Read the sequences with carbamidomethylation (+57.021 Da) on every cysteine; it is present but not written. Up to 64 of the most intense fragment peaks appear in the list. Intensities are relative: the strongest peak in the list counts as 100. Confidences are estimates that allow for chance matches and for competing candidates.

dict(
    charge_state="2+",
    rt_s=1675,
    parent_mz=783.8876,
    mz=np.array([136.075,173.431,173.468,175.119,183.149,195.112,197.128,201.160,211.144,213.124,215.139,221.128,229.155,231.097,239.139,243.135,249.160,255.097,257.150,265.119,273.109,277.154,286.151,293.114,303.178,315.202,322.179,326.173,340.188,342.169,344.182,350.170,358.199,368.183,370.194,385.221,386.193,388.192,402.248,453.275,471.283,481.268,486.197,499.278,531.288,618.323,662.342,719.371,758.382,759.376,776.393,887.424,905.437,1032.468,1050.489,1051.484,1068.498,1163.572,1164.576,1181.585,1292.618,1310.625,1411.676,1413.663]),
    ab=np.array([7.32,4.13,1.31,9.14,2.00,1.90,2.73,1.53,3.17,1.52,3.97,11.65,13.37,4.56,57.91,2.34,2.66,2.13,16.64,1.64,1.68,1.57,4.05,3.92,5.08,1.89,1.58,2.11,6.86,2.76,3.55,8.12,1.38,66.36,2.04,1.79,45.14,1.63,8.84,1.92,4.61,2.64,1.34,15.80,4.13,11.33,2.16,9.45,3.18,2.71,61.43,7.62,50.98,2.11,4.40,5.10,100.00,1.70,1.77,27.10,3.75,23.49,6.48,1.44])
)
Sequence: (+42.01)-ITEIYEGTSEVQR
Posterior probability: 0.90
Molecular formula: C67H107N17O26
Mass error: +2.1 ppm
Bonds covered: 12 of 12
Organism: Fusobacterium nucleatum
Precursor neutral mass: 1565.761 Da
Order not shown by the fragments: none
Annotation: y1 = 175.119 | y2 = 303.178 | y3 = 402.248 | y4 = 531.288 | y5 = 618.323 | y6 = 719.371 | y7 = 776.393 | y8 = 905.437 | y9 = 1068.498 | y10 = 1181.585 | y11 = 1310.625 | y12 = 1411.676 | b2 = 257.150 | b3 = 386.193 | b4 = 499.278 | b5 = 662.342 | y2-NH3 = 286.151 | y3-NH3 = 385.221 | y7-H2O = 758.382 | y8-H2O = 887.424 | y9-H2O = 1050.489 | y10-H2O = 1163.572 | y11-H2O = 1292.618 | b2-H2O = 239.139 | b3-H2O = 368.183 | b4-H2O = 481.268 | a2 = 229.155 | a3 = 358.199 | a4 = 471.283 | EI-CO internal = 215.139 | TE internal = 231.097 | EI internal = 243.135 | IY-CO internal = 249.160 | YE-CO internal = 265.119 | IY internal = 277.154 | YE internal = 293.114 | TEI-H2O internal = 326.173 | TEI internal = 344.182 | Y immonium = 136.075 | y9-H2O M+1 = 1051.484 | y10-H2O M+1 = 1164.576

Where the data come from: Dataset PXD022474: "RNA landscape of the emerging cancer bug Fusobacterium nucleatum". The biological material was derived from Fusobacterium nucleatum subsp. nucleatum ATCC 23726. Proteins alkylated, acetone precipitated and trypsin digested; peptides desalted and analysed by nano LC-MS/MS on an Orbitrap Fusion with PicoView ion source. Sample conditions: strain: ATCC 23726. Proteins were subjected to digestion with trypsin. Spectra were recorded on Orbitrap Fusion using HCD fragmentation.